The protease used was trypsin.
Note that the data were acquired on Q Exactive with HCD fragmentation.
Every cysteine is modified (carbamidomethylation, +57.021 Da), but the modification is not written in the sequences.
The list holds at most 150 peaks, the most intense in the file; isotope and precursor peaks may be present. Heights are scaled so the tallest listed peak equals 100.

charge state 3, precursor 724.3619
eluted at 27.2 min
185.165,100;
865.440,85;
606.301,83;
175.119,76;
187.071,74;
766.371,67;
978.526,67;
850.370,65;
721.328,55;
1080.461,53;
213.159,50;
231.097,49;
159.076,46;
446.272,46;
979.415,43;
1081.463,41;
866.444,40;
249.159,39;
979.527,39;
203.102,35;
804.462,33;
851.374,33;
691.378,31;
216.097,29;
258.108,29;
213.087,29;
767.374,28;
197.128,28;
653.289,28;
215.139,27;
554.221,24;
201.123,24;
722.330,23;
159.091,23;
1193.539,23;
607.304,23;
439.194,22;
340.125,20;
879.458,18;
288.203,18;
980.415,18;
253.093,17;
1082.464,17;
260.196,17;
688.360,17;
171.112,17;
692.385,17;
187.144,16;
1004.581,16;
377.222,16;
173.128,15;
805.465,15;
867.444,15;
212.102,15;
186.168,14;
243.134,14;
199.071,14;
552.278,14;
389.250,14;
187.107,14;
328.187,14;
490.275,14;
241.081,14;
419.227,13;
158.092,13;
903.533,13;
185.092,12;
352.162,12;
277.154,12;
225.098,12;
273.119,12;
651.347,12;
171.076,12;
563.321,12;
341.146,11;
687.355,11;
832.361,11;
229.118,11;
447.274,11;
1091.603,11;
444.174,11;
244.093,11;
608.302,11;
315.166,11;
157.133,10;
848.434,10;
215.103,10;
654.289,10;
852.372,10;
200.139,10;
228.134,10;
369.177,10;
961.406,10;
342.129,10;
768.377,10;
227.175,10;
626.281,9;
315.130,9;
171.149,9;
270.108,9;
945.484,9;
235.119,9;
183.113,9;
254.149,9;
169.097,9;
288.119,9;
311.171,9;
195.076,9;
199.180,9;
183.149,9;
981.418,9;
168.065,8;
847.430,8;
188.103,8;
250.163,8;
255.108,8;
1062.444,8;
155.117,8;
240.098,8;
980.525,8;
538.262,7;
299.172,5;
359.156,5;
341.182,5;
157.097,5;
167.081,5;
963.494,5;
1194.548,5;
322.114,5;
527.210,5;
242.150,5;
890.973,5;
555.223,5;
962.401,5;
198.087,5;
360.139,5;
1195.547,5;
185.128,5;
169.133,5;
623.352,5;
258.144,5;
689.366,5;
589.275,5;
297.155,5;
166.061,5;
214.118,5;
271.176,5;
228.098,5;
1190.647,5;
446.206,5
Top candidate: LVDVSHDVIITEEDCGTLR
ID confidence: confident, 99%
Molecular formula: C91H151N25O34S; Mass error: +2.9 ppm; Intensity explained: 62%; Cleavages seen: 15 of 18; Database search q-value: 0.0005
Marked peaks: y1+ at 175.12, y2+ at 288.20, y3+ at 389.25, y4+ at 446.27, y5+ at 606.30, y6+ at 721.33, y7+ at 850.37, y8+ at 979.42, y9+ at 1080.46, y10+ at 1193.54, b2+ at 213.16, b3+ at 328.19, b6+ at 651.35, b7+ at 766.37, b8+ at 865.44, b9+ at 978.53, b10+ at 1091.60, y1-NH3+ at 158.09, y2-NH3+ at 271.18, y5-NH3+ at 589.28, y6-H2O++ at 352.16, y7-H2O+ at 832.36, y8-H2O+ at 961.41, y9-H2O+ at 1062.44, b8-H2O+ at 847.43, a2+ at 185.17, a6+ at 623.35, internal GT at 159.08, internal VS-H2O at 169.10, internal VS at 187.11, internal IT-CO at 187.14, internal IT-H2O at 197.13, internal II-CO at 199.18, internal TE-CO at 203.10, internal TE-H2O at 213.09, internal VD at 215.10, internal IT at 215.14, internal SH at 225.10, internal II at 227.18, internal TE at 231.10, internal HD at 253.09, internal SHD-H2O at 322.11, internal SHD at 340.13, internal TEE-H2O at 342.13, internal TEE at 360.14, internal DVSH at 439.19, a2+ 13C at 186.17, y4+ 13C at 447.27, y5+ 13C at 607.30, y5+ 13C2 at 608.30, y6+ 13C at 722.33, b7+ 13C at 767.37, b7+ 13C2 at 768.38, y7+ 13C at 851.37, y7+ 13C2 at 852.37, b8+ 13C at 866.44, b8+ 13C2 at 867.44, y8-H2O+ 13C at 962.40, b9+ 13C at 979.53, y8+ 13C at 980.42, b9+ 13C2 at 980.53, y8+ 13C2 at 981.42, y9+ 13C at 1081.46, y9+ 13C2 at 1082.46, y10+ 13C at 1194.55, y10+ 13C2 at 1195.55